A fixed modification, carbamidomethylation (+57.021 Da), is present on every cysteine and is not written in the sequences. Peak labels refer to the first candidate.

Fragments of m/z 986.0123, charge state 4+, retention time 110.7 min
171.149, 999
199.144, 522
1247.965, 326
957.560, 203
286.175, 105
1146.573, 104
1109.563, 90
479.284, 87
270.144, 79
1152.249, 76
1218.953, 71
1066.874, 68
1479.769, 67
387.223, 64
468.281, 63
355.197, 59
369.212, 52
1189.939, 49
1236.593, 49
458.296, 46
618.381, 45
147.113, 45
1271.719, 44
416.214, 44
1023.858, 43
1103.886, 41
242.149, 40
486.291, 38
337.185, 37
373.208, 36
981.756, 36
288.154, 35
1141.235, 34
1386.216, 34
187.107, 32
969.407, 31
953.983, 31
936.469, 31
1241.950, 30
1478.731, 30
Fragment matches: 147.113 y1 | 171.149 a2 | 187.107 int VS | 199.144 b2 | 242.149 int LQ | 270.144 int SSL-H2O | 286.175 b3 | 288.154 int SSL | 355.197 b4-H2O | 373.208 b4 | 387.223 int VSSL | 416.214 int SSLQ | 458.296 a5 | 468.281 b5-H2O | 479.284 y8 2+ | 486.291 b5 | 618.381 y5 | 957.560 y8 | 1023.858 y25 3+ | 1066.874 y26 3+ | 1109.563 y27 3+ | 1152.249 y28 3+ | 1189.939 y29 3+ | 1218.953 y30 3+ | 1247.965 y31 3+ | 1271.719 y11
Ranking:
- VVSSLQQEIWEEEDLNRKEIQDSQVPLEKETLK picked at isotope +1 (90%)
Mods: none
Share of listed intensity explained: 85%
Bond coverage: 11 of 32
Order taken from the database: I9-D22, S23-V25, P26-E28, K29-L32

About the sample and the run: Sample from Homo sapiens. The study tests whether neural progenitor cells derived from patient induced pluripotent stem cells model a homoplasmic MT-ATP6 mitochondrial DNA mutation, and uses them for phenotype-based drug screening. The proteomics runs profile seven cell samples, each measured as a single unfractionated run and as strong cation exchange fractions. Sample conditions: method: strong cation exchange fractionation; extract: strong cation exchange peptide fraction; fraction: SCX fraction X. Protease used: trypsin. Fragmentation mode: HCD.